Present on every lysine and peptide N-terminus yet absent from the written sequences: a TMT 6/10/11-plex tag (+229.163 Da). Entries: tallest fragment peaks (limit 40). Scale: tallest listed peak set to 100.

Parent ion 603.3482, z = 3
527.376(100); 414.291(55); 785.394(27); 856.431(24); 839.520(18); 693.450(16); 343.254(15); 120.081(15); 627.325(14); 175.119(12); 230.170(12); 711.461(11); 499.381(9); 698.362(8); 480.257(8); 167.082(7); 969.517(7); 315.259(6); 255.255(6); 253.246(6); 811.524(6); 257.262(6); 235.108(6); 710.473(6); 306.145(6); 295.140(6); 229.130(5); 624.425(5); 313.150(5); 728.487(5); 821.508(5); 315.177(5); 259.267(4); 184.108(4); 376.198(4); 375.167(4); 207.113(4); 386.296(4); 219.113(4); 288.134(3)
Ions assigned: y1 +R at 175.119 | y4 +SFA at 480.257 | y5 +F at 627.325 | y6 +A at 698.362 | y7 +S at 785.394 | y8 +A at 856.431 | y9 +L at 969.517 | b1 +I at 343.254 | b2 +A at 414.291 | b3 +L at 527.376 | b4 +P at 624.425 | b5 +S at 711.461 | b6 +Q at 839.520 | y2-NH3 at 229.130 | y3-NH3 at 376.198 | b5-H2O at 693.450 | b6-H2O at 821.508 | a1 at 315.259 | a2 at 386.296 | a3 at 499.381 | a6 at 811.524 | int. FS-CO at 207.113 | int. AF at 219.113 | int. FS at 235.108 | int. SAF-H2O at 288.134 | int. PSQ-H2O at 295.140 | int. SAF at 306.145 | int. PSQ at 313.150 | F immonium at 120.081 | cleaved tag at 230.170
Proposed peptide: IALPSQLASAFSFAR (confident)
Modified residues: only the fixed ones; Precursor error: +1.8 ppm; Bond coverage: 12 of 14; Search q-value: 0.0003; Species: Pisum sativum; Order not shown by the fragments: S12-A14

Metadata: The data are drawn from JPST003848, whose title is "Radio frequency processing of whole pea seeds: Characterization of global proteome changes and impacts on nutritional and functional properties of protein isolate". The sample derives from Lathyrus oleraceus subsp. oleraceus. Experimental condition: material: seed protein isolate. Proteolysis: trypsin. The spectra were recorded on Q Exactive.